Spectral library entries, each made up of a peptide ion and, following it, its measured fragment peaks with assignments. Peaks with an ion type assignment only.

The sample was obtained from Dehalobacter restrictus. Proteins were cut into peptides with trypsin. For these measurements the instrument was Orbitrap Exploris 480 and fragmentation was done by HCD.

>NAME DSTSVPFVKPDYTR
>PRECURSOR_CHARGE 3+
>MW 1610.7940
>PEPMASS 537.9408
1) (120.081 : 22) [F immonium]
2) (136.076 : 6) [Y immonium]
3) (161.091 : 4) [int. ST-CO]
4) (171.076 : 9) [int. ST-H2O]
5) (175.071 : 34) [a2]
6) (175.119 : 8) [y1]
7) (185.056 : 6) [b2-H2O]
8) (189.087 : 7) [int. ST]
9) (203.066 : 16) [b2]
10) (217.134 : 29) [int. PF-CO]
11) (228.171 : 9) [int. VK]
12) (245.129 : 48) [int. PF]
13) (286.104 : 11) [b3-H2O]
14) (326.159 : 6) [y5^2]
15) (344.197 : 23) [int. VPF]
16) (373.135 : 8) [b4-H2O]
17) (390.206 : 7) [y6^2]
18) (439.230 : 19) [y3]
19) (439.740 : 4) [y7^2]
20) (472.205 : 3) [b5-H2O]
21) (472.293 : 5) [int. PFVK]
22) (513.274 : 13) [y8^2]
23) (554.256 : 5) [y4]
24) (561.801 : 92) [y9^2]
25) (611.335 : 6) [y10^2]
26) (634.282 : 3) [y5-NH3]
27) (651.309 : 100) [y5]
28) (654.851 : 3) [y11^2]
29) (705.375 : 3) [y12^2]
30) (705.876 : 4) [y12^2 isotope]
31) (779.404 : 34) [y6]
32) (878.472 : 33) [y7]
33) (1025.540 : 15) [y8]
34) (1122.594 : 28) [y9]
//
ID confidence: high

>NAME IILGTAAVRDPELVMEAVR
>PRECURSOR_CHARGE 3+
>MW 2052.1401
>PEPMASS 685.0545
1) (171.113 : 1) [int. LG]
2) (175.119 : 8) [y1]
3) (199.180 : 61) [a2]
4) (227.176 : 30) [b2]
5) (254.150 : 1) [int. LGT-H2O]
6) (257.161 : 1) [y2-NH3]
7) (272.160 : 1) [int. LGT]
8) (284.196 : 1) [int. ILG]
9) (301.151 : 2) [int. GTAA]
10) (340.260 : 1) [b3]
11) (345.224 : 5) [y3]
12) (474.267 : 3) [y4]
13) (605.307 : 6) [y5]
14) (657.845 : 2) [y11^2]
15) (704.375 : 5) [y6]
16) (707.377 : 3) [y12^2]
17) (742.897 : 8) [y13^2]
18) (778.416 : 11) [y14^2]
19) (817.458 : 4) [y7]
20) (828.940 : 10) [y15^2]
21) (848.444 : 5) [y16-H2O^2]
22) (857.450 : 46) [y16^2]
23) (904.986 : 12) [y17-H2O^2]
24) (913.992 : 100) [y17^2]
25) (970.535 : 9) [y18^2]
26) (1043.554 : 18) [y9]
27) (1140.578 : 1) [y10-H2O]
28) (1158.581 : 3) [y10]
29) (1297.659 : 2) [y11-NH3]
//
ID confidence: high

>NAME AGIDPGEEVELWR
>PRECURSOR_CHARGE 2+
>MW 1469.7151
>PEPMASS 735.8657
1) (127.087 : 1) [int. PG-CO]
2) (129.066 : 5) [b2]
3) (143.118 : 3) [int. GI-CO]
4) (155.081 : 6) [int. PG]
5) (159.077 : 1) [int. GE-CO]
6) (171.113 : 4) [int. GI]
7) (175.119 : 7) [y1]
8) (185.092 : 5) [int. DP-CO]
9) (187.071 : 2) [int. GE]
10) (213.087 : 3) [int. DP]
11) (214.155 : 2) [a3]
12) (229.119 : 11) [int. ID]
13) (242.150 : 11) [b3]
14) (270.109 : 3) [int. DPG]
15) (284.125 : 7) [int. PGE]
16) (286.140 : 12) [int. GID]
17) (316.114 : 2) [int. GEE]
18) (344.172 : 1) [y2-NH3]
19) (357.177 : 16) [b4]
20) (361.198 : 6) [y2]
21) (399.151 : 3) [int. DPGE]
22) (413.167 : 7) [int. PGEE]
23) (474.282 : 9) [y3]
24) (512.234 : 3) [int. PGEEV]
25) (548.775 : 5) [y9-H2O^2]
26) (557.780 : 45) [y9^2]
27) (603.325 : 14) [y4]
28) (606.289 : 2) [y10-H2O^2]
29) (615.293 : 3) [y10^2]
30) (640.292 : 2) [b7]
31) (641.278 : 2) [int. PGEEVE]
32) (702.392 : 17) [y5]
33) (726.858 : 2) [precursor-H2O^2]
34) (813.426 : 2) [y6-H2O]
35) (831.435 : 22) [y6]
36) (942.467 : 2) [y7-H2O]
37) (960.478 : 12) [y7]
38) (999.486 : 2) [y8-H2O]
39) (1017.500 : 33) [y8]
40) (1096.542 : 2) [y9-H2O]
41) (1097.531 : 3) [y9-NH3]
42) (1114.552 : 100) [y9]
43) (1212.559 : 1) [y10-NH3]
44) (1229.580 : 15) [y10]
//
ID confidence: high

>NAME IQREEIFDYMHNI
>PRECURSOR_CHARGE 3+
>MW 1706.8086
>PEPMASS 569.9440
1) (110.071 : 53) [H immonium]
2) (120.081 : 100) [F immonium]
3) (136.076 : 49) [Y immonium]
4) (228.135 : 7) [y2-H2O]
5) (229.119 : 11) [y2-NH3]
6) (235.108 : 7) [int. FD-CO]
7) (252.110 : 8) [int. HN]
8) (263.104 : 7) [int. FD]
9) (269.108 : 8) [int. MH]
10) (328.672 : 8) [b5^2]
11) (383.204 : 22) [y3]
12) (499.299 : 20) [a4]
13) (514.244 : 5) [y4]
14) (527.297 : 5) [b4]
15) (543.253 : 6) [int. QREE]
16) (547.197 : 8) [int. DYMH]
17) (628.339 : 15) [a5]
18) (656.336 : 76) [b5]
19) (677.307 : 8) [y5]
20) (741.429 : 10) [a6]
21) (769.420 : 26) [b6]
22) (792.334 : 13) [y6]
23) (939.401 : 9) [y7]
24) (1031.519 : 6) [b8]
//
ID confidence: high